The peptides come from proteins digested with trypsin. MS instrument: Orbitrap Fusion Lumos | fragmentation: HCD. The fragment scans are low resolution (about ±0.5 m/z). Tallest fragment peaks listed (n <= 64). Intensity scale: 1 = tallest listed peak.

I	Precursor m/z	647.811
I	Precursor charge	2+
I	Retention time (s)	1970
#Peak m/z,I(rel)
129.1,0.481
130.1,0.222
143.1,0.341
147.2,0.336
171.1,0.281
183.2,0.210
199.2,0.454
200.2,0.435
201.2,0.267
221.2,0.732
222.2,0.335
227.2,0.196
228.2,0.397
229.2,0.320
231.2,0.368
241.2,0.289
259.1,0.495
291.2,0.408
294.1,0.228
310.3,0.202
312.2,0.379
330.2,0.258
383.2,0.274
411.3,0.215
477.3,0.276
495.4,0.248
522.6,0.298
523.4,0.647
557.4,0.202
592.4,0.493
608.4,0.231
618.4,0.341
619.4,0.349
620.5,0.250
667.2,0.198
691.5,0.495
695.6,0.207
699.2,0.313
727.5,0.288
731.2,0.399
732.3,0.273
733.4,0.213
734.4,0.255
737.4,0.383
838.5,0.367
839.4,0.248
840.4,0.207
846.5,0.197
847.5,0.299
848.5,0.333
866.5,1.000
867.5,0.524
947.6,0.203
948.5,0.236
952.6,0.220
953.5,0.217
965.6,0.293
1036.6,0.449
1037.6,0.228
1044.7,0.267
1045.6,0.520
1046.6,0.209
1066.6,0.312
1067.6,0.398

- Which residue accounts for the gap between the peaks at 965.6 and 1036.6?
  The match is alanine (A): gap 71.0, residue mass 71.0.

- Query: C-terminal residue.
  Lysine, K.

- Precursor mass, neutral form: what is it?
  1293.607 Da, the result of (m/z minus 1.00728) times 2.

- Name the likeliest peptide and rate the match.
  EEAVEEINAYK
Confidence in the match: high
Lower-ranked matches: none in contention

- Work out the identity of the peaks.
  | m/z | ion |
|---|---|
| 129.1 | y1-H2O |
| 147.2 | y1 |
| 231.2 | a2 |
| 241.2 | b2-H2O |
| 259.1 | b2 |
| 310.3 | y2 |
| 312.2 | b3-H2O |
| 330.2 | b3 |
| 411.3 | b4-H2O |
| 477.3 | y4-H2O |
| 495.4 | y4 |
| 608.4 | y5 |
| 737.4 | y6 |
| 866.5 | y7 |
| 867.5 | y7 iso1 |
| 948.5 | y8-NH3 |
| 965.6 | y8 |
| 1036.6 | y9 |
| 1037.6 | y9 iso1 |

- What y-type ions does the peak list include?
  y1, y2, y4, y5, y6, y7, y8 and y9.

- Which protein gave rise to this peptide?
  V-type proton ATPase subunit G (A0A913X567), residues 38 to 48.

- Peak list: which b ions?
  b2 and b3.